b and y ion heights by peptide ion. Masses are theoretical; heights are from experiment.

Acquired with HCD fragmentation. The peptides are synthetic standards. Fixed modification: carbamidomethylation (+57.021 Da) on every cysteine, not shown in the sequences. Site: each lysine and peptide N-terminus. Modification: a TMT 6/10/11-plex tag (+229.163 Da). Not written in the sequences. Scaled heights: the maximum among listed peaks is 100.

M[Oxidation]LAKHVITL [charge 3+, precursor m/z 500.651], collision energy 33
- 233.150=22 <y2>
- 346.234=2 <y3>
- 377.206=1 <b1>
- 459.796=24 <b4 2+>
- 490.290=2 <b2>
- 528.325=100 <b5 2+>
- 577.860=37 <b6 2+>
- 634.402=10 <b7 2+>
- 684.926=1 <b8 2+>

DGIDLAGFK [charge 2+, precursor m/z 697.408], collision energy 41
- 345.197=28 <b1>
- 376.276=29 <y1>
- 402.219=27 <b2>
- 515.303=15 <b3>
- 523.344=12 <y2>
- 580.366=34 <y3>
- 630.330=100 <b4>
- 651.403=24 <y4>
- 743.414=24 <b5>
- 764.487=29 <y5>
- 814.451=19 <b6>
- 871.472=14 <b7>
- 879.514=13 <y6>
- 992.598=2 <y7>
- 1018.541=5 <b8>
- 1049.619=10 <y8>

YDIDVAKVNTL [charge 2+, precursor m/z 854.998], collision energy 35
- 233.150=3 <y2>
- 393.234=29 <b1>
- 508.260=100 <b2>
- 621.345=15 <b3>
- 632.371=67 <b7 2+>
- 681.905=33 <b8 2+>
- 736.371=81 <b4>
- 738.927=45 <b9 2+>
- 789.451=16 <b10 2+>
- 803.519=17 <y5>
- 835.440=24 <b5>
- 874.556=19 <y6>
- 906.477=20 <b6>
- 973.624=24 <y7>
- 1088.651=14 <y8>
- 1201.735=14 <y9>
- 1263.735=2 <b7>
- 1316.762=10 <y10>

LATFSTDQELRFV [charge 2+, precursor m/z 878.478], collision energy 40
- 265.155=15 <y2>
- 343.254=100 <b1>
- 414.291=67 <b2>
- 421.256=12 <y3>
- 515.339=52 <b3>
- 534.340=64 <y4>
- 662.407=31 <b4>
- 746.404=10 <b11 2+>
- 749.440=26 <b5>
- 791.441=98 <y6>
- 819.938=2 <b12 2+>
- 850.487=11 <b6>
- 906.468=7 <y7>
- 965.514=48 <b7>
- 1007.516=4 <y8>
- 1093.573=11 <b8>
- 1094.548=15 <y9>
- 1222.615=11 <b9>
- 1241.616=11 <y10>
- 1335.699=4 <b10>
- 1342.664=10 <y11>
- 1413.701=23 <y12>

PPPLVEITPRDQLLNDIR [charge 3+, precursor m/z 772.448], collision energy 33
- 175.119=10 <y1>
- 288.203=100 <y2>
- 327.223=1 <b1>
- 620.344=2 <y10 2+>
- 634.413=3 <b4>
- 665.408=1 <b10 2+>
- 722.922=5 <b11 2+>
- 727.410=10 <y12 2+>
- 733.481=3 <b5>
- 843.493=2 <b13 2+>
- 862.524=8 <b6>
- 871.500=3 <y7>
- 900.035=3 <b14 2+>
- 946.534=2 <y16 2+>
- 957.057=1 <b15 2+>
- 975.608=1 <b7>
- 995.060=7 <y17 2+>
- 1014.570=62 <b16 2+>
- 1071.112=4 <b17 2+>
- 1076.655=1 <b8>

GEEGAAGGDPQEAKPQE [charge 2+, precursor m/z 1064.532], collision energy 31
- 287.192=2 <b1>
- 373.172=15 <y3>
- 416.234=7 <b2>
- 545.277=11 <b3>
- 602.298=3 <b4>
- 673.335=9 <b5>
- 730.430=10 <y4>
- 744.373=10 <b6>
- 801.467=8 <y5>
- 858.415=3 <b8>
- 878.449=100 <b14 2+>
- 926.976=2 <b15 2+>
- 930.509=3 <y6>
- 973.442=65 <b9>
- 991.005=11 <b16 2+>
- 1155.621=32 <y8>
- 1198.554=1 <b11>
- 1327.596=3 <b12>
- 1384.691=1 <y11>
- 1398.633=1 <b13>

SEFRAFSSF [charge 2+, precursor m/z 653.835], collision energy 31
- 166.086=45 <y1>
- 253.118=54 <y2>
- 317.202=22 <b1>
- 340.150=12 <y3>
- 375.211=58 <b4 2+>
- 410.729=15 <b5 2+>
- 446.245=92 <b2>
- 484.264=26 <b6 2+>
- 487.219=5 <y4>
- 527.780=38 <b7 2+>
- 571.296=85 <b8 2+>
- 593.313=25 <b3>
- 714.357=17 <y6>
- 749.414=6 <b4>
- 820.451=5 <b5>
- 861.425=100 <y7>
- 967.520=8 <b6>
- 990.468=23 <y8>
- 1054.552=8 <b7>

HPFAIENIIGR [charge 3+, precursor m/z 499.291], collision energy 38
- 175.119=11 <y1>
- 184.118=3 <b1 2+>
- 232.140=13 <y2>
- 232.645=5 <b2 2+>
- 306.179=27 <b3 2+>
- 341.697=29 <b4 2+>
- 345.224=19 <y3>
- 367.229=100 <b1>
- 398.239=2 <b5 2+>
- 458.309=9 <y4>
- 462.761=1 <b6 2+>
- 464.282=4 <b2>
- 572.352=22 <y5>
- 611.350=9 <b3>
- 682.387=16 <b4>
- 701.394=20 <y6>
- 795.471=2 <b5>
- 814.478=7 <y7>
- 885.515=9 <y8>
- 1032.584=2 <y9>

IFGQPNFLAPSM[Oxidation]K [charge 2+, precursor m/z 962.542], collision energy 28
- 343.254=40 <b1>
- 376.276=27 <y1>
- 490.323=20 <b2>
- 547.344=13 <b3>
- 675.403=100 <b4>
- 707.396=67 <y4>
- 778.433=27 <y5>
- 886.498=7 <b6>
- 891.517=13 <y6>
- 1033.567=13 <b7>
- 1038.586=7 <y7>
- 1146.651=27 <b8>
- 1217.688=53 <b9>
- 1249.681=47 <y9>
- 1581.830=7 <y12>

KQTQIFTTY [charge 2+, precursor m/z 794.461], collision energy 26
- 182.081=3 <y1>
- 283.129=10 <y2>
- 384.177=3 <y3>
- 472.800=23 <b4 2+>
- 529.342=55 <b5 2+>
- 531.245=3 <y4>
- 587.428=3 <b1>
- 602.876=84 <b6 2+>
- 653.400=100 <b7 2+>
- 703.924=64 <b8 2+>
- 715.487=3 <b2>
- 816.534=4 <b3>
- 944.593=13 <b4>
- 1057.677=17 <b5>
- 1204.745=14 <b6>
- 1305.793=5 <b7>

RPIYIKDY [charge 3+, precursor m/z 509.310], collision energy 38
- 182.081=14 <y1>
- 193.639=24 <b1 2+>
- 297.108=19 <y2>
- 298.708=10 <b3 2+>
- 380.239=29 <b4 2+>
- 386.271=38 <b1>
- 436.781=19 <b5 2+>
- 483.324=10 <b2>
- 615.410=10 <b6 2+>
- 654.366=100 <y3>
- 759.471=19 <b4>
- 767.450=48 <y4>
- 872.556=14 <b5>
- 930.513=24 <y5>
- 1140.650=14 <y7>